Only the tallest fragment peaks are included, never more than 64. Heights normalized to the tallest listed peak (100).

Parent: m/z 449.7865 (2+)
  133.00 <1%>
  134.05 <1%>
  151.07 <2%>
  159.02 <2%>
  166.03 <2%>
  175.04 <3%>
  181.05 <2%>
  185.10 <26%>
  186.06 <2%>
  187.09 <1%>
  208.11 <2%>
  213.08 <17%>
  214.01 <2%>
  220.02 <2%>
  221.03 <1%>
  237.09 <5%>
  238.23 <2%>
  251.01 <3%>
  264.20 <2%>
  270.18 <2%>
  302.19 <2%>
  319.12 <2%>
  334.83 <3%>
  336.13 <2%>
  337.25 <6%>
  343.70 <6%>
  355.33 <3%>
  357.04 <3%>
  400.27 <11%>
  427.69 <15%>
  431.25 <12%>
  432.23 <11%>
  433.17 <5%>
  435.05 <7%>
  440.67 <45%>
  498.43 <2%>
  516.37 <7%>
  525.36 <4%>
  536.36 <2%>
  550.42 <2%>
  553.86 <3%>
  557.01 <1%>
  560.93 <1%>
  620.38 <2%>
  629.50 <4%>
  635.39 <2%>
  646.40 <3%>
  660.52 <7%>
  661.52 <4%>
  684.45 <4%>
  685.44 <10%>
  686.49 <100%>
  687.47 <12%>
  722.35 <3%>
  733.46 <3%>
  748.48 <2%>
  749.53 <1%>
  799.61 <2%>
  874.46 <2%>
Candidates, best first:
1) VIGIDHIK(+4) (99%)
Chemical formula: C41H67[2H]4N11O11
Matched intensity: 60%
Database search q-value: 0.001
Protein: Protein-L-isoaspartate(D-aspartate) O-methyltransferase (PCMT1, P22061)
Species: Homo sapiens
Observed mass: 897.558 Da
Ions assigned:
151.07 y1
185.10 a2
213.08 b2
270.18 b3
355.33 a4
400.27 y7++
440.67 prec-H2O++
516.37 y4
629.50 y5
635.39 b6
686.49 y6
687.47 y6 isotope
748.48 b7
749.53 b7 isotope
799.61 y7

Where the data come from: The biological source of the sample is Homo sapiens. The sample: strain: Flp-In T-REx 293; material: cells; time: 3 h induction. Proteins were proteolysed with trypsin. Instrument for these spectra: LTQ Orbitrap Elite. Fragment tolerance: 0.5 m/z.